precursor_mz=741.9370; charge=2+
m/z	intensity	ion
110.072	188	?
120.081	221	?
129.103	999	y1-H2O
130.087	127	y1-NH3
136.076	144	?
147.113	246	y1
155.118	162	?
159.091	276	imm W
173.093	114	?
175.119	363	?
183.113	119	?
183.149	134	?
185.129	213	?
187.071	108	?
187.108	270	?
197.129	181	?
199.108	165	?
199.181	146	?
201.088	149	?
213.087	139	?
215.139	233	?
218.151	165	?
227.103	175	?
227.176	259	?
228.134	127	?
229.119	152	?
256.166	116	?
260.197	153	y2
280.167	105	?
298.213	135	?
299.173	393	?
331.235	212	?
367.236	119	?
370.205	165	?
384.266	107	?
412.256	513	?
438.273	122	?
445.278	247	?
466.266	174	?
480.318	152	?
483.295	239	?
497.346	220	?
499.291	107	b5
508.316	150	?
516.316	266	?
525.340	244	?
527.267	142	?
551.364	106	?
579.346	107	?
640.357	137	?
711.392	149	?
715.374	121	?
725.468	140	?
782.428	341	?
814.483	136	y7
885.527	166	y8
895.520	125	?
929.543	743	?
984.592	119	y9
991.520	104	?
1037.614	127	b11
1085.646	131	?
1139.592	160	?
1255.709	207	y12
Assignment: KVAAEVAAPTVWLK - 0.90
PTMs: none | Monoisotopic mass: 1481.8606 Da | Precursor error: -0.8 ppm | Intensity explained: 21% | Backbone bonds with an ion: 7 of 13 | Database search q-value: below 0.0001 | Protein: GNAT family N-acetyltransferase (OGH68_24725, A0ABY6IBI6) | Protein positions: 58-71 | Protein's organism: Streptomyces peucetius | Measured neutral mass: 1481.859 Da | Order taken from the database: K1-V2, A3-E5, A8-V11
Probably mixed in: DVQDEIAALSHQR [z=2] - y1 (175.119) | y4 (527.267) | y5 (640.357) | y6 (711.392) | y7 (782.428) | y8 (895.520) | y10 (1139.592)

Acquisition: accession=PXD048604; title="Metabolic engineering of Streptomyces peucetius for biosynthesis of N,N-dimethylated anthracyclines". Taxon: Streptomyces peucetius subsp. caesius. The proteins were cleaved with trypsin. The instrument was Q Exactive HF, and the fragmentation method was HCD.